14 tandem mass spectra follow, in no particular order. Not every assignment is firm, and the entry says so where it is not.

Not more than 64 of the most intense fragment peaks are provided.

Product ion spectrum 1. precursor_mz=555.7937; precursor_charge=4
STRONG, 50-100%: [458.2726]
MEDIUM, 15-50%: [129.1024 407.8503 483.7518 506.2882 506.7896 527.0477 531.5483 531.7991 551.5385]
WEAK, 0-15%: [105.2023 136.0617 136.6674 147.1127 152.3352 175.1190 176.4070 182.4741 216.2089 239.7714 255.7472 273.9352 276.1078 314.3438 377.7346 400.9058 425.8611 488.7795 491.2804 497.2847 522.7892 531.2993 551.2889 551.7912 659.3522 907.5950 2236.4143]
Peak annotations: none made
Rank 1: no confident match

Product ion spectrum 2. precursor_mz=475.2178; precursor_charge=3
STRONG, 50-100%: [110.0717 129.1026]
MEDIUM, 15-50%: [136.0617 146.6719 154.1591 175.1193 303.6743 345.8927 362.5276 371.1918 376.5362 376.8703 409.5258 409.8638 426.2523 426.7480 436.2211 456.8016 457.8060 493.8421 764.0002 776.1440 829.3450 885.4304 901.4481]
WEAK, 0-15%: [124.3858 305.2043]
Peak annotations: none made
Rank 1: no confident match

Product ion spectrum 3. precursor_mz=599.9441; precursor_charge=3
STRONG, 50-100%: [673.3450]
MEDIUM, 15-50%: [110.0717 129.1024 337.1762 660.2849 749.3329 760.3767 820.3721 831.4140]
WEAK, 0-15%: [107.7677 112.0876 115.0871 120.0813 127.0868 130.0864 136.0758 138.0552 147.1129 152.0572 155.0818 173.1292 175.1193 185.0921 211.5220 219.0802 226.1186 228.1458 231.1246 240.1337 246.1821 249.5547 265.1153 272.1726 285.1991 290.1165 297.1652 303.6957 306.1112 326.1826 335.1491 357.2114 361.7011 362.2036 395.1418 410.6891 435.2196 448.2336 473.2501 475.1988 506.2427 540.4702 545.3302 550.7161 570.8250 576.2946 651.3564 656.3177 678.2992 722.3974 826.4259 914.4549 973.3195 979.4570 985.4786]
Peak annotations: none made
Rank 1: no reliable match

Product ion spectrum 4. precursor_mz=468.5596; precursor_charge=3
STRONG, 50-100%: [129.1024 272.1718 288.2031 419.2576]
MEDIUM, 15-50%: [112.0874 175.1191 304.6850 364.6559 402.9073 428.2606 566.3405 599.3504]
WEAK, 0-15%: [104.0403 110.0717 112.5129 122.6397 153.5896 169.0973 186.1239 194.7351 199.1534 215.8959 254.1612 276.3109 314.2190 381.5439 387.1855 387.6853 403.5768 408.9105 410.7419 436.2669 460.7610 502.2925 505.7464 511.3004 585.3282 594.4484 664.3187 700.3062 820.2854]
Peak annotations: none made
Rank 1: no reliable match

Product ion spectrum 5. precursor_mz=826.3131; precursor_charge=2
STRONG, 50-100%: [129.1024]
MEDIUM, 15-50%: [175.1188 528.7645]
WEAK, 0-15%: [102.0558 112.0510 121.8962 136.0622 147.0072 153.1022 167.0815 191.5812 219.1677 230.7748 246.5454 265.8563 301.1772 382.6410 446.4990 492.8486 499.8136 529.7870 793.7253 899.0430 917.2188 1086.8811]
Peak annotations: none made
Rank 1: no confident match

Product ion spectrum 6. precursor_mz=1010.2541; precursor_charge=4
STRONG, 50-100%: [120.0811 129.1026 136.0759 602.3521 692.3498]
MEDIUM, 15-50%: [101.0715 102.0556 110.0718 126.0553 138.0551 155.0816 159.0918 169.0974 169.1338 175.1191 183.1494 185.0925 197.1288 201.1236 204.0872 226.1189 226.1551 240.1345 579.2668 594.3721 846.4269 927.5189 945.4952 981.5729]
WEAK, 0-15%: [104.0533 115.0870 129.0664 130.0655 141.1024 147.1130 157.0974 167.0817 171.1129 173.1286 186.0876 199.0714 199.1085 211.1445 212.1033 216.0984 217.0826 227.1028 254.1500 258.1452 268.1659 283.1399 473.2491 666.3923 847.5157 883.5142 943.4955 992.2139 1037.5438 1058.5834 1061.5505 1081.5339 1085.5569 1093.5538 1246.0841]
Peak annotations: none made
Rank 1: unknown

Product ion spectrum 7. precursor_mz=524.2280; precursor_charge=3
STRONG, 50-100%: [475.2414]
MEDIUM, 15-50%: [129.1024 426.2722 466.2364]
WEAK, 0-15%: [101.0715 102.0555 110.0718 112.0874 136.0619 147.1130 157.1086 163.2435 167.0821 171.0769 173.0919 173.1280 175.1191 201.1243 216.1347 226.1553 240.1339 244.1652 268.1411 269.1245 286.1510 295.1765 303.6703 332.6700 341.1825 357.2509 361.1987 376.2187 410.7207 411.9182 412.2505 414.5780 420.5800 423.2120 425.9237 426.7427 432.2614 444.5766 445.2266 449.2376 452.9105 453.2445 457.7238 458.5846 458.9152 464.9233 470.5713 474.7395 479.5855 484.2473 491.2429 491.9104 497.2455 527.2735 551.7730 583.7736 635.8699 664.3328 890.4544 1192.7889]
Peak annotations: none made
Rank 1: unassigned

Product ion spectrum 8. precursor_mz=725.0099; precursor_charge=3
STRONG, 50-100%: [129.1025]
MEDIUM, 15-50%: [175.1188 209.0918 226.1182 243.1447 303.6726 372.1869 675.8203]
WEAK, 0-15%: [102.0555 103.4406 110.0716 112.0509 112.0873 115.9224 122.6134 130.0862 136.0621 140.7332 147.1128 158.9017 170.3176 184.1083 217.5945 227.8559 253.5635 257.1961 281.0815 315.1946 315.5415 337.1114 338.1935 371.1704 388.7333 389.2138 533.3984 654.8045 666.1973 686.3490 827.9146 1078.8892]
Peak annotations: none made
Rank 1: unknown

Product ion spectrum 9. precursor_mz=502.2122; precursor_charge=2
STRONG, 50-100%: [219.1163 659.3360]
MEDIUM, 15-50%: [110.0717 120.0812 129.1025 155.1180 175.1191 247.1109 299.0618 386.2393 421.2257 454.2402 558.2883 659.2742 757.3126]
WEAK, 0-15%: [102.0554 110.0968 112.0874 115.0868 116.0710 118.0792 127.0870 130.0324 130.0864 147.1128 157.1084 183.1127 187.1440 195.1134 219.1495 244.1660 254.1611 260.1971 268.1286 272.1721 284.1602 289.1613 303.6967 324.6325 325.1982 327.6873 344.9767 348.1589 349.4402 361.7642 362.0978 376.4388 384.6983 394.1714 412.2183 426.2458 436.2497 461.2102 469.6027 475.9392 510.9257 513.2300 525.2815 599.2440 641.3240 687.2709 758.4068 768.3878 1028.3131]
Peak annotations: none made
Rank 1: no reliable match

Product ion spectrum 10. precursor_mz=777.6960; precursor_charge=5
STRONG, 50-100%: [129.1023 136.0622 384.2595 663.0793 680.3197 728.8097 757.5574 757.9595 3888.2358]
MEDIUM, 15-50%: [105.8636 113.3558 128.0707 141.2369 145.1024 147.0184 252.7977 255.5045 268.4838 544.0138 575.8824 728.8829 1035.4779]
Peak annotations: none made
Rank 1: no reliable match

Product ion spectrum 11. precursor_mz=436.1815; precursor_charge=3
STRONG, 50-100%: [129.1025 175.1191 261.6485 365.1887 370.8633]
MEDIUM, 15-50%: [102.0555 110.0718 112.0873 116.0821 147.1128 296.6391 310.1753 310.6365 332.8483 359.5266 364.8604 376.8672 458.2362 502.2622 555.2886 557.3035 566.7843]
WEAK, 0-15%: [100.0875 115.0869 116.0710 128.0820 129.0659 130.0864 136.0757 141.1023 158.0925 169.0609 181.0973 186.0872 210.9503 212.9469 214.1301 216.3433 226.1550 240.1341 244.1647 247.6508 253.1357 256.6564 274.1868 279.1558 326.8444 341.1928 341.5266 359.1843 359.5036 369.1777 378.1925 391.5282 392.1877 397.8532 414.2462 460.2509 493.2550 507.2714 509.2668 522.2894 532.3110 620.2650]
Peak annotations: none made
Rank 1: no confident match

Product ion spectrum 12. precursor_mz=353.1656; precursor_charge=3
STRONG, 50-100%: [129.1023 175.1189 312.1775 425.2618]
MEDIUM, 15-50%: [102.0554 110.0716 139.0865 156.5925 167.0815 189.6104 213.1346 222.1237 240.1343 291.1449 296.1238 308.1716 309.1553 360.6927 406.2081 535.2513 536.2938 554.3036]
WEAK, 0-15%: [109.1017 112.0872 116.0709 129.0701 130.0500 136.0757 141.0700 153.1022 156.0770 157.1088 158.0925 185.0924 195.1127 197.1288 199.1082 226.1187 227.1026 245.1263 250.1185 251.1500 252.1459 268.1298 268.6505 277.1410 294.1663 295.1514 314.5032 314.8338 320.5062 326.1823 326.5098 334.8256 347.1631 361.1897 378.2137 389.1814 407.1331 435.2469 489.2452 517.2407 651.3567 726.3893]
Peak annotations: none made
Rank 1: none found

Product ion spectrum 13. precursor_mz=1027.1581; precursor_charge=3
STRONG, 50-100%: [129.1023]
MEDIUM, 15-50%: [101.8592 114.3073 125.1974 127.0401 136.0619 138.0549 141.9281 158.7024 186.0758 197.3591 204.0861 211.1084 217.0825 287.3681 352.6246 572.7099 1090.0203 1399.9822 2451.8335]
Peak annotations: none made
Rank 1: unassigned

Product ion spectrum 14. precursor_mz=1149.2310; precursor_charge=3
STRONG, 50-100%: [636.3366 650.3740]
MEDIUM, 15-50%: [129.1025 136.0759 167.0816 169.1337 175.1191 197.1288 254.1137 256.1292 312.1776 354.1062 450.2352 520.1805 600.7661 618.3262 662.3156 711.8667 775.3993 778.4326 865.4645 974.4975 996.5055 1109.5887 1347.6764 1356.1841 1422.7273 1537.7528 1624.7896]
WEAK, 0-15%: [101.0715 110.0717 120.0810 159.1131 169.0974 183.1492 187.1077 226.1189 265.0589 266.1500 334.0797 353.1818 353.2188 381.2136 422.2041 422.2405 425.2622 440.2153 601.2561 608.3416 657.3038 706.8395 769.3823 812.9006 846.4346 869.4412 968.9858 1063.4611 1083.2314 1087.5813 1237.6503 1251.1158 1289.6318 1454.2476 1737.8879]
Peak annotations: none made
Rank 1: no peptide assigned

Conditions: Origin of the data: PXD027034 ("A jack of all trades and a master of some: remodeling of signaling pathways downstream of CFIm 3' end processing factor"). The biological source of the sample is Homo sapiens. The study examines the signalling pathways downstream of the mammalian 3' end processing factor CFIm. Human cell lines with siRNA knockdown or stable overexpression of CFIm25 (NUDT21) or CFIm68 (CPSF6) were profiled by multi-omics, including TMT-labelled proteome and phosphoproteome analysis. These runs are phosphopeptide-enriched TMT pools that each combine several conditions. Urea lysis, reduction and alkylation, Lys-C/trypsin digestion, C18 desalting, TMT 6-plex labelling, IMAC phosphopeptide enrichment; nano-LC C18 90 min gradient, Q Exactive HF, top-10 data-dependent acquisition. Recorded on Q Exactive HF.